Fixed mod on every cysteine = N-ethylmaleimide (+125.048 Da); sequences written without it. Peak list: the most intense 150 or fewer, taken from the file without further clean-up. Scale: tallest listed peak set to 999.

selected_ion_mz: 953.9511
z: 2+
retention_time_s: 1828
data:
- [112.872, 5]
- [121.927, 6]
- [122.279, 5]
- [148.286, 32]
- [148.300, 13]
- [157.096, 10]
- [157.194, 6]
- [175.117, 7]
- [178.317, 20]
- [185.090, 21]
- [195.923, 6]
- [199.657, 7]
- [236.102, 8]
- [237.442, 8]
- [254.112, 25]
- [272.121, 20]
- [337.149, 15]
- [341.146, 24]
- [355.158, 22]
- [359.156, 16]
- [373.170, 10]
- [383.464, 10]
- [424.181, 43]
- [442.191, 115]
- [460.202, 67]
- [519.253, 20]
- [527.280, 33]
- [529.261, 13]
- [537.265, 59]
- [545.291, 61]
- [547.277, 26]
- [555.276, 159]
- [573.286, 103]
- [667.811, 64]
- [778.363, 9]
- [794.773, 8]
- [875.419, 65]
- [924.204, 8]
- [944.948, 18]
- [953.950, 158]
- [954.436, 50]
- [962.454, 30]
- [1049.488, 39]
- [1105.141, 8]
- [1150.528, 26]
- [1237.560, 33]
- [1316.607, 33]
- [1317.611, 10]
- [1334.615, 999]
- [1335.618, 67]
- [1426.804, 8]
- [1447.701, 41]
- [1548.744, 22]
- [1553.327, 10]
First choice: SPSSTIPSTSSPSGSPTSSR
Probability correct: 0.99
PTMs: none
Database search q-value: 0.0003
Precursor neutral mass: 1905.888 Da
Order taken from the database: S1-P2, S13-S15, P16-S19
Labelled peaks: a(2) at 157.096, y(1) at 175.117, b(2) at 185.090, b(3)-H2O at 254.112, b(3) at 272.121, b(4)-H2O at 341.146, b(4) at 359.156, PSST internal at 373.170, b(5)-H2O at 442.191, b(5) at 460.202, a(6) at 545.291, y(5) at 547.277, b(6)-H2O at 555.276, b(6) at 573.286, y(14)^2 at 667.811, y(8) at 778.363, y(9) at 875.419, prec-H2O^2 at 944.948, prec^2 at 953.950, y(10) at 962.454, y(11) at 1049.488, y(12) at 1150.528, y(13) at 1237.560, y(14)-H2O at 1316.607, y(14)-H2O 13C at 1317.611, y(14) at 1334.615, y(14) 13C at 1335.618, y(15) at 1447.701, y(16) at 1548.744

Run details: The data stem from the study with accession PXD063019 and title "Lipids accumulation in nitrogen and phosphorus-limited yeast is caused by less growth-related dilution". Organisms in this study: Yarrowia lipolytica and Rhodotorula toruloides. Sample conditions: strain: IFO0880; material: cells; method: label-free data-dependent acquisition, Orbitrap Fusion Lumos. Enzyme used for proteolysis: trypsin. For these spectra the fragmentation method was HCD.